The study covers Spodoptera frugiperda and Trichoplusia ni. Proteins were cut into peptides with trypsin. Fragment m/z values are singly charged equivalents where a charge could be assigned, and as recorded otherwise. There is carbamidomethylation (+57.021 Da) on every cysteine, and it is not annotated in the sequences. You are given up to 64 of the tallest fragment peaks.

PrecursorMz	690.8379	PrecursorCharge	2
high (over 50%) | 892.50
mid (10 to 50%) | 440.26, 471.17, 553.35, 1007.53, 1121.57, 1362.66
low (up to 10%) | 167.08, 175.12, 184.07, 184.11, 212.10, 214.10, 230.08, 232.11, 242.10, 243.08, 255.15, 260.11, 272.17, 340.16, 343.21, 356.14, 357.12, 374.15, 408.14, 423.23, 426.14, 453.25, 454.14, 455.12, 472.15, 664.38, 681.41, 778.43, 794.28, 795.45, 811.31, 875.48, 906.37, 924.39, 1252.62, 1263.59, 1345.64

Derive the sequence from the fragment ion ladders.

Neutral precursor mass: 1379.661 Da, from m/z 690.8379 at charge 2+.

y fragments, read from the C-terminus, starting with one water and one proton (19.018):
y1 175.12: +156.10 = R
y2 272.17: +97.05 = P
y3 343.21: +71.04 = A
y4 440.26: +97.05 = P
y5 553.35: +113.09 = L/I
y6 681.41: +128.06 = Q
y7 795.45: +114.04 = N
y8 892.50: +97.05 = P
y9 1007.53: +115.03 = D
y10 1121.57: +114.04 = N
y11 1252.62: +131.05 = M
The gap from the last y ion to the whole peptide (MH+) is 128.05, which corresponds to Q

Here is the b series, read from the N-terminus and starting from a proton (1.007):
b2 260.11: +259.10 = a gap, perhaps C(+57.02) + V, or M + Q
b3 374.15: +114.04 = N

The spectrum is assigned to QMNDPNQLPAPR, calculated mass 1379.662 Da. Telling L from I takes more than these masses.

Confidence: firm
Fragment matches: 175.12 = y1, 272.17 = y2, 343.21 = y3, 440.26 = y4, 553.35 = y5, 681.41 = y6, 795.45 = y7, 892.50 = y8, 1007.53 = y9, 1121.57 = y10, 1252.62 = y11, 260.11 = b2, 374.15 = b3, 255.15 = y2-NH3, 423.23 = y4-NH3, 664.38 = y6-NH3, 875.48 = y8-NH3, 242.10 = b2-H2O, 243.08 = b2-NH3, 356.14 = b3-H2O, 357.12 = b3-NH3, 471.17 = b4-H2O, 472.15 = b4-NH3, 811.31 = b7-NH3, 924.39 = b8-NH3, 232.11 = a2, 184.11 = internal-PN-CO, 212.10 = internal-PN, 230.08 = internal-ND, 340.16 = internal-PNQ, 453.25 = internal-PNQL